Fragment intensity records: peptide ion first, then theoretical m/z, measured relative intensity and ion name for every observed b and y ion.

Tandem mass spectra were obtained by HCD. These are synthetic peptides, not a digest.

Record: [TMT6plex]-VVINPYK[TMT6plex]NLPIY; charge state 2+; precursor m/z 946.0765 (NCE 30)
m/z=295.165 | h=2 | assignment=y2
m/z=329.239 | h=22 | assignment=b1
m/z=392.218 | h=14 | assignment=y3
m/z=428.307 | h=24 | assignment=b2
m/z=505.302 | h=3 | assignment=y4
m/z=541.391 | h=18 | assignment=b3
m/z=636.908 | h=9 | assignment=b7 2+
m/z=655.434 | h=22 | assignment=b4
m/z=693.929 | h=46 | assignment=b8 2+
m/z=732.427 | h=2 | assignment=y10 2+
m/z=750.471 | h=100 | assignment=b9 2+
m/z=752.487 | h=1 | assignment=b5
m/z=798.997 | h=7 | assignment=b10 2+
m/z=855.540 | h=31 | assignment=b11 2+
m/z=915.550 | h=3 | assignment=b6
m/z=976.603 | h=4 | assignment=y6
m/z=1236.719 | h=13 | assignment=y8
m/z=1350.762 | h=5 | assignment=y9
m/z=1386.851 | h=3 | assignment=b8
m/z=1463.846 | h=1 | assignment=y10
m/z=1499.935 | h=3 | assignment=b9
m/z=1562.914 | h=2 | assignment=y11

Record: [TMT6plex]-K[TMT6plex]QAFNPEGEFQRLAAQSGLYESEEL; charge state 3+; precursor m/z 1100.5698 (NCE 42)
m/z=132.102 | h=31 | assignment=y1
m/z=261.145 | h=5 | assignment=y2
m/z=294.218 | h=10 | assignment=b1 2+
m/z=358.247 | h=34 | assignment=b2 2+
m/z=393.766 | h=46 | assignment=b3 2+
m/z=467.300 | h=34 | assignment=b4 2+
m/z=524.321 | h=100 | assignment=b5 2+
m/z=572.848 | h=5 | assignment=b6 2+
m/z=587.428 | h=54 | assignment=b1
m/z=637.369 | h=17 | assignment=b7 2+
m/z=665.880 | h=8 | assignment=b8 2+
m/z=715.487 | h=34 | assignment=b2
m/z=730.401 | h=21 | assignment=b9 2+
m/z=786.524 | h=26 | assignment=b3
m/z=803.935 | h=7 | assignment=b10 2+
m/z=867.964 | h=5 | assignment=b11 2+
m/z=933.592 | h=15 | assignment=b4
m/z=946.015 | h=9 | assignment=b12 2+
m/z=1002.557 | h=5 | assignment=b13 2+
m/z=1038.076 | h=7 | assignment=b14 2+
m/z=1047.635 | h=42 | assignment=b5
m/z=1073.594 | h=5 | assignment=b15 2+
m/z=1137.623 | h=5 | assignment=b16 2+
m/z=1181.139 | h=5 | assignment=b17 2+
m/z=1209.650 | h=16 | assignment=b18 2+
m/z=1266.192 | h=3 | assignment=b19 2+
m/z=1273.730 | h=6 | assignment=b7
m/z=1459.795 | h=3 | assignment=b9

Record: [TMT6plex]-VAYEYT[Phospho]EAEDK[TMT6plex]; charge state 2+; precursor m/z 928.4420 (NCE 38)
m/z=329.239 | h=60 | assignment=b1
m/z=376.276 | h=100 | assignment=y1
m/z=400.276 | h=52 | assignment=b2
m/z=491.303 | h=24 | assignment=y2
m/z=563.339 | h=31 | assignment=b3
m/z=620.345 | h=18 | assignment=y3
m/z=691.382 | h=29 | assignment=y4
m/z=692.382 | h=56 | assignment=b4
m/z=820.425 | h=21 | assignment=y5
m/z=855.445 | h=12 | assignment=b5

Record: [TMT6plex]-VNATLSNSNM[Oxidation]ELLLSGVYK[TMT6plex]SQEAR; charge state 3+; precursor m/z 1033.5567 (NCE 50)
m/z=175.119 | h=28 | assignment=y1
m/z=246.156 | h=26 | assignment=y2
m/z=252.132 | h=2 | assignment=y4 2+
m/z=329.239 | h=49 | assignment=b1
m/z=375.199 | h=3 | assignment=y3
m/z=443.282 | h=62 | assignment=b2
m/z=503.257 | h=5 | assignment=y4
m/z=514.319 | h=59 | assignment=b3
m/z=590.289 | h=9 | assignment=y5
m/z=615.366 | h=100 | assignment=b4
m/z=728.450 | h=50 | assignment=b5
m/z=815.482 | h=26 | assignment=b6
m/z=911.517 | h=6 | assignment=y14 2+
m/z=929.525 | h=19 | assignment=b7
m/z=947.547 | h=4 | assignment=y6
m/z=1016.557 | h=8 | assignment=b8
m/z=1085.572 | h=2 | assignment=y17 2+
m/z=1110.610 | h=5 | assignment=y7
m/z=1130.600 | h=8 | assignment=b9
m/z=1266.700 | h=7 | assignment=y9
m/z=1353.732 | h=8 | assignment=y10
m/z=1466.816 | h=4 | assignment=y11

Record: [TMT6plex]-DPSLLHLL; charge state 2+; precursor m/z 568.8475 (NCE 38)
m/z=245.186 | h=4 | assignment=y2
m/z=345.197 | h=17 | assignment=b1
m/z=382.245 | h=9 | assignment=y3
m/z=446.758 | h=27 | assignment=b6 2+
m/z=503.300 | h=3 | assignment=b7 2+
m/z=529.282 | h=9 | assignment=b3
m/z=642.366 | h=53 | assignment=b4
m/z=755.450 | h=100 | assignment=b5
m/z=792.498 | h=1 | assignment=y7
m/z=892.509 | h=3 | assignment=b6

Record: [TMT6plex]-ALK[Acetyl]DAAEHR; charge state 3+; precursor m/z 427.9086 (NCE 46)
m/z=156.593 | h=6 | assignment=y2 2+
m/z=175.119 | h=64 | assignment=y1
m/z=256.632 | h=2 | assignment=y4 2+
m/z=301.207 | h=100 | assignment=b1
m/z=312.178 | h=58 | assignment=y2
m/z=414.291 | h=43 | assignment=b2
m/z=441.220 | h=14 | assignment=y3
m/z=512.258 | h=21 | assignment=y4
m/z=583.295 | h=13 | assignment=y5
m/z=584.397 | h=10 | assignment=b3
m/z=698.322 | h=6 | assignment=y6
m/z=699.424 | h=27 | assignment=b4
m/z=770.461 | h=2 | assignment=b5

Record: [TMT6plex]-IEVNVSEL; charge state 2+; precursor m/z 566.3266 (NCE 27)
m/z=132.102 | h=12 | assignment=y1
m/z=261.145 | h=11 | assignment=y2
m/z=343.254 | h=3 | assignment=b1
m/z=348.177 | h=13 | assignment=y3
m/z=472.297 | h=15 | assignment=b2
m/z=571.365 | h=20 | assignment=b3
m/z=685.408 | h=100 | assignment=b4
m/z=784.477 | h=67 | assignment=b5
m/z=871.509 | h=45 | assignment=b6
m/z=1000.551 | h=23 | assignment=b7

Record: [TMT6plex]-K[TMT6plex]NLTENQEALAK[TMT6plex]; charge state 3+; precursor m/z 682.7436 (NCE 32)
m/z=294.218 | h=7 | assignment=b1 2+
m/z=351.239 | h=6 | assignment=b2 2+
m/z=376.276 | h=33 | assignment=y1
m/z=407.781 | h=15 | assignment=b3 2+
m/z=447.313 | h=52 | assignment=y2
m/z=458.305 | h=15 | assignment=b4 2+
m/z=522.826 | h=33 | assignment=b5 2+
m/z=560.397 | h=40 | assignment=y3
m/z=579.848 | h=31 | assignment=b6 2+
m/z=631.434 | h=66 | assignment=y4
m/z=643.877 | h=55 | assignment=b7 2+
m/z=708.398 | h=100 | assignment=b8 2+
m/z=743.917 | h=71 | assignment=b9 2+
m/z=760.477 | h=33 | assignment=y5
m/z=800.459 | h=31 | assignment=b10 2+
m/z=814.555 | h=6 | assignment=b3
m/z=835.978 | h=16 | assignment=b11 2+
m/z=888.535 | h=13 | assignment=y6
m/z=1131.621 | h=7 | assignment=y8
m/z=1158.688 | h=13 | assignment=b6
m/z=1232.668 | h=7 | assignment=y9

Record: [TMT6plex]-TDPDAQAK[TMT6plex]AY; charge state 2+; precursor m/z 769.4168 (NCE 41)
m/z=446.245 | h=93 | assignment=b2
m/z=543.298 | h=8 | assignment=b3
m/z=610.376 | h=38 | assignment=y3
m/z=643.361 | h=24 | assignment=b8 2+
m/z=658.325 | h=100 | assignment=b4
m/z=678.880 | h=5 | assignment=b9 2+
m/z=681.413 | h=38 | assignment=y4
m/z=729.362 | h=27 | assignment=b5
m/z=809.472 | h=13 | assignment=y5
m/z=857.420 | h=53 | assignment=b6
m/z=880.509 | h=38 | assignment=y6
m/z=928.457 | h=26 | assignment=b7
m/z=995.536 | h=6 | assignment=y7
m/z=1092.589 | h=37 | assignment=y8

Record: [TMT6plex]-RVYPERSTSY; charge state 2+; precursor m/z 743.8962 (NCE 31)
m/z=182.081 | h=6 | assignment=y1
m/z=269.113 | h=12 | assignment=y2
m/z=386.271 | h=55 | assignment=b1
m/z=437.753 | h=9 | assignment=b5 2+
m/z=485.340 | h=13 | assignment=b2
m/z=515.803 | h=60 | assignment=b6 2+
m/z=559.319 | h=13 | assignment=b7 2+
m/z=609.843 | h=18 | assignment=b8 2+
m/z=613.294 | h=48 | assignment=y5
m/z=648.403 | h=22 | assignment=b3
m/z=653.359 | h=57 | assignment=b9 2+
m/z=839.389 | h=32 | assignment=y7
m/z=874.498 | h=54 | assignment=b5
m/z=1002.453 | h=33 | assignment=y8
m/z=1101.521 | h=100 | assignment=y9

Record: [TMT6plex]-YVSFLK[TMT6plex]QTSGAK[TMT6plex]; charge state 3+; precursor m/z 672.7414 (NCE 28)
m/z=376.276 | h=79 | assignment=y1
m/z=393.234 | h=100 | assignment=b1
m/z=447.313 | h=15 | assignment=y2
m/z=492.302 | h=55 | assignment=b2
m/z=504.334 | h=55 | assignment=y3
m/z=579.334 | h=36 | assignment=b3
m/z=589.369 | h=36 | assignment=y7 2+
m/z=591.366 | h=61 | assignment=y4
m/z=598.876 | h=55 | assignment=b6 2+
m/z=645.911 | h=24 | assignment=y8 2+
m/z=662.905 | h=48 | assignment=b7 2+
m/z=692.414 | h=79 | assignment=y5
m/z=713.429 | h=27 | assignment=b8 2+
m/z=719.445 | h=15 | assignment=y9 2+
m/z=726.402 | h=39 | assignment=b4
m/z=756.945 | h=21 | assignment=b9 2+
m/z=762.961 | h=67 | assignment=y10 2+
m/z=785.456 | h=15 | assignment=b10 2+
m/z=812.495 | h=79 | assignment=y11 2+
m/z=820.473 | h=55 | assignment=y6
m/z=820.974 | h=21 | assignment=b11 2+
m/z=839.486 | h=27 | assignment=b5
m/z=1177.730 | h=12 | assignment=y7

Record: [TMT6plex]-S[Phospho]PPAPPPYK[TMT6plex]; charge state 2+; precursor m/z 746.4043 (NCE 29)
m/z=367.226 | h=2 | assignment=y4 2+
m/z=376.276 | h=6 | assignment=y1
m/z=397.169 | h=100 | assignment=b1
m/z=415.752 | h=7 | assignment=y5 2+
m/z=539.339 | h=1 | assignment=y2
m/z=548.324 | h=22 | assignment=y8 2+
m/z=636.392 | h=8 | assignment=y3
m/z=662.311 | h=16 | assignment=b4
m/z=733.445 | h=14 | assignment=y4
m/z=830.497 | h=42 | assignment=y5
m/z=901.534 | h=6 | assignment=y6
m/z=998.587 | h=4 | assignment=y7
m/z=1095.640 | h=39 | assignment=y8